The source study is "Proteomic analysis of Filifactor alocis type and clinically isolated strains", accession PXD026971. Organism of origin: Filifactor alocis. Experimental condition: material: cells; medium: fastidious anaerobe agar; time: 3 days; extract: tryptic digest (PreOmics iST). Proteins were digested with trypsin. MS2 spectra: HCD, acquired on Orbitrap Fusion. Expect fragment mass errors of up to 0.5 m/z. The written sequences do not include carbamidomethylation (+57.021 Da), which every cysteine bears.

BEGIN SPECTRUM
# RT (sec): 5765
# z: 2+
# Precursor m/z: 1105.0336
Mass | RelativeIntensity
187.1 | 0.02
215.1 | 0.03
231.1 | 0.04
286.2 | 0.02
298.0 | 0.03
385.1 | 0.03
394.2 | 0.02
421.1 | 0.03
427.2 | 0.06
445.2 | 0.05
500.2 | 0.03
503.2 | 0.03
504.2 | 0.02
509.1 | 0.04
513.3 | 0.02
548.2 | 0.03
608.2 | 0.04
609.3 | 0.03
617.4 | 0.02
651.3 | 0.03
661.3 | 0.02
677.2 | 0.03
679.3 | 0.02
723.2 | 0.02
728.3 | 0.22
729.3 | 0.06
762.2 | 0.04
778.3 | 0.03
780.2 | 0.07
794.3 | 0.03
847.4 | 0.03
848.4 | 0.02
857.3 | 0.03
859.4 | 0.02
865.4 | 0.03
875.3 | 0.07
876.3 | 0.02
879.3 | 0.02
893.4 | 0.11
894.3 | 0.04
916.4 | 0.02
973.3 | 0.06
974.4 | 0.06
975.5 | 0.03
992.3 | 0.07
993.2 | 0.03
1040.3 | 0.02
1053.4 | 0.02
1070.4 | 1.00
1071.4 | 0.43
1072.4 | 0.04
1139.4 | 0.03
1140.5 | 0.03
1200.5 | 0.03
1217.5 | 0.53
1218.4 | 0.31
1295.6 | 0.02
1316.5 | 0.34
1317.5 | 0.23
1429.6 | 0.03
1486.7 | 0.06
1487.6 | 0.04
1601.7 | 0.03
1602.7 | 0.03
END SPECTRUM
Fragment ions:
187.1: a2
215.1: b2
298.0: b3-H2O
385.1: y3-NH3
427.2: b4-H2O
445.2: b4
503.2: y4
608.2: b5
723.2: b6
728.3: y7
729.3: y7 iso1
762.2: b7-H2O
780.2: b7
859.4: y8
865.4: a8
875.3: b8-H2O
876.3: b8-H2O iso1
893.4: b8
894.3: b8 iso1
916.4: y9
974.4: b9-H2O
975.5: b9-H2O iso1
992.3: b9
993.2: b9 iso1
1053.4: y11-NH3
1070.4: y11
1071.4: y11 iso1
1139.4: b10
1200.5: y12-NH3
1217.5: y12
1218.4: y12 iso1
1316.5: y13
1317.5: y13 iso1
1429.6: y14
1486.7: y15
1487.6: y15 iso1
1601.7: y16
1602.7: y16 iso1
Possible identities:
1. DVTEYDGIVFPGGMPGATNLR: 99%
Precursor error: +0.2 ppm; Intensity explained: 85%; Source protein: DJ-1 family protein (HMPREF0389_00673, D6GPQ0); Residues: 61-81; Taxon: Filifactor alocis; Residues the ladder does not order: D1-V2, T3-E4, P11-G12, P15-A17, T18-R21